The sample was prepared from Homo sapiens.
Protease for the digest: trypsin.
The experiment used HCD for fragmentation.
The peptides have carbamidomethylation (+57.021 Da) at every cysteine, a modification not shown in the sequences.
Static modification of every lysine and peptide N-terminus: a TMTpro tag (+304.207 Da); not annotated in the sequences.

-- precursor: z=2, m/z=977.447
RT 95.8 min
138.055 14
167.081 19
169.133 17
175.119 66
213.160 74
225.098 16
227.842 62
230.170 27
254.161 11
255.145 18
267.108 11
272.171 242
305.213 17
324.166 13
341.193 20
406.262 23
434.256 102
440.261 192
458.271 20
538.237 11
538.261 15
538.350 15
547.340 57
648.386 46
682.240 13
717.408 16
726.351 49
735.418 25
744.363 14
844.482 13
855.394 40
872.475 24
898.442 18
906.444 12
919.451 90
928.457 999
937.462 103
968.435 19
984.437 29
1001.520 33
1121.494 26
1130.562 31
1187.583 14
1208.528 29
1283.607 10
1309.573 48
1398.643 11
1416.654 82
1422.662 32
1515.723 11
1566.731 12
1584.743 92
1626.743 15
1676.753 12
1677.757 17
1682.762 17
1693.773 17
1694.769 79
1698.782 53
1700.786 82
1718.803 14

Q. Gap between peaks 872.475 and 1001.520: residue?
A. The gap comes to 129.045. The residue that fits is glutamate (E), residue mass 129.043.

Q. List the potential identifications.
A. EITSHEEGGGDVS(ph)PR, near certain

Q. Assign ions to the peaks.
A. y1 175.12; y2 272.17; y4 538.24; b1 434.26; b2 547.34; b3 648.39; b4 735.42; b5 872.48; b6 1001.52; b7 1130.56; b8 1187.58; b11 1416.65; b12 1515.72; y2-18 254.16; y2-17 255.15; y3-98 341.19; y4-98 440.26; y8-98 726.35; y9-98 855.39; y10-98 984.44; y11-98 1121.49; y12-98 1208.53; y13-98 1309.57; y14-98 1422.66; b4-18 717.41; b10-18 1283.61; b11-18 1398.64; b13-98 1584.74; a1 406.26; a5 844.48; prec-98^2 928.46; prec-18^2 968.44; internal SH 225.10; internal HE 267.11; cleaved tag 305.21

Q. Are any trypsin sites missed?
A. There are none.